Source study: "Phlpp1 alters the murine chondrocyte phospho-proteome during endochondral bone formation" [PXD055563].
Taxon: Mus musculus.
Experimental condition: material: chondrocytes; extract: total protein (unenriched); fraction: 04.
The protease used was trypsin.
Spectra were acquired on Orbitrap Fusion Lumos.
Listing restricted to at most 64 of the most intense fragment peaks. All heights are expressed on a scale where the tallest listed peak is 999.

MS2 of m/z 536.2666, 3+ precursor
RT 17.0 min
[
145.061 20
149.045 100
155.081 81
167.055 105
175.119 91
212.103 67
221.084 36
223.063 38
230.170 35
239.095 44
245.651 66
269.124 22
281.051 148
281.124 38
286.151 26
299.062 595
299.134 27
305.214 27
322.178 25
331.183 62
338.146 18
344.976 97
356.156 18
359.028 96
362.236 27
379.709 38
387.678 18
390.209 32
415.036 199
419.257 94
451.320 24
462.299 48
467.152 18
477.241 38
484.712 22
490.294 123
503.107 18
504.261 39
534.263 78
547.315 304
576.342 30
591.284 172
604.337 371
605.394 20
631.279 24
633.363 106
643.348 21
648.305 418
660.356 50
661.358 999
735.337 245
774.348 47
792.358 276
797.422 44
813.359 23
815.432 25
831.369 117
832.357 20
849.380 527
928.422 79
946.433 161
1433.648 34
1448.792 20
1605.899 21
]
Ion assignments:
  175.119 y1 +R
  390.209 y3 +SQ
  477.241 y4 +S
  534.263 y5 +G
  591.284 y6 +G
  648.305 y7 +G
  735.337 y8 +S
  792.358 y9 +G
  849.380 y10 +G
  946.433 y11 +P
  362.236 b1 +[TMTpro]-G
  419.257 b2 +G
  490.294 b3 +A
  547.315 b4 +G
  604.337 b5 +G
  661.358 b6 +G
  815.432 b8 +PG
  286.151 y2-NH3
  631.279 y7-NH3
  774.348 y9-H2O
  387.678 y9-H2O²⁺
  831.369 y10-H2O
  832.357 y10-NH3
  928.422 y11-H2O
  643.348 b6-H2O
  797.422 b8-H2O
  462.299 a3
  576.342 a5
  633.363 a6
  145.061 int GS
  155.081 int GP
  212.103 int GGP
  269.124 int GGGP
  299.134 int PGGS
  356.156 int PGGSG
  305.214 tag ion
Best hit: [TMTpro]-GGAGGGPGGSGGGSSQR
Chance of being right: 99%
Mods: a TMTpro tag on the N-terminus
Chemical formula: C56[13C]7H104N22[15N]2O25
Theoretical neutral mass: 1605.7780 Da
Error: -0.0 ppm
Intensity explained: 70%
Bonds covered: 15 of 16
Source protein: Phosphofurin acidic cluster sorting protein 1 (Pacs1, Q8K212)
Protein positions: 5-21
Order not shown by the fragments: S15-Q16